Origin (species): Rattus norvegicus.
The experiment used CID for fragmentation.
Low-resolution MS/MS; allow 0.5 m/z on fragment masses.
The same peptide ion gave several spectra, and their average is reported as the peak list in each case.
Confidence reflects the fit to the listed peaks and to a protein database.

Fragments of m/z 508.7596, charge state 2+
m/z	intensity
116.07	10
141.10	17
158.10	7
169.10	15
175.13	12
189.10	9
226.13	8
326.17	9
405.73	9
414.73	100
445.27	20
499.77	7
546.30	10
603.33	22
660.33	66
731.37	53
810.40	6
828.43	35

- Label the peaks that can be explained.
  175.13 y1, 445.27 y5, 546.30 y6, 603.33 y7, 660.33 y8, 731.37 y9, 828.43 y10, 414.73 y10++, 189.10 b2, 158.10 y1-NH3, 810.40 y10-H2O, 405.73 y10-H2O++, 499.77 p-H2O++

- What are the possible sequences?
    TSPAGGTGAAAR | confident

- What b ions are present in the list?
  b2.

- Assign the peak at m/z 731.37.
  Ion: y9. m/z: 731.37. Corresponds to the last 9 residues (AGGTGAAAR), charge 1+.

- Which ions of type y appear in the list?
  y1, y5, y6, y7, y8, y9 and y10.

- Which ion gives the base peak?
  The peak at m/z 414.73 is assigned to y10++, which represents the last 10 residues (PAGGTGAAAR), charge 2+.